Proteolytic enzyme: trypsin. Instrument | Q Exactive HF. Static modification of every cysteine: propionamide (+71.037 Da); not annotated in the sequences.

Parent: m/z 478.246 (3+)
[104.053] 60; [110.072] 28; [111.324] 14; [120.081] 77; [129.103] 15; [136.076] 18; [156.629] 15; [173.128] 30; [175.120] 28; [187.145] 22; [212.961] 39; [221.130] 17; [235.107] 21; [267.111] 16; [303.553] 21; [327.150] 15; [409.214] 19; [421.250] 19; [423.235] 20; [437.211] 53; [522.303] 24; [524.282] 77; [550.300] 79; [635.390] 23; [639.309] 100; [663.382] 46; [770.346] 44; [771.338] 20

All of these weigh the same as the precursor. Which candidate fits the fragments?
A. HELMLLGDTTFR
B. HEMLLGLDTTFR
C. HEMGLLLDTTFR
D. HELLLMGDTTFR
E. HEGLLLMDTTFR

Which one? E, HEGLLLMDTTFR. Number of matched b and y ions: 5 for A, 5 for B, 5 for C, 5 for D and 9 for E.

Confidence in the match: secure, 99%
Annotated peaks: immonium M 104.05, immonium H 110.07, immonium F 120.08, y1+ 175.12, b2+ 267.11, y3+ 423.24, b4+ 437.21, a5+ 522.30, y4+ 524.28, b5+ 550.30, a6+ 635.39, y5+ 639.31, b6+ 663.38, y6+ 770.35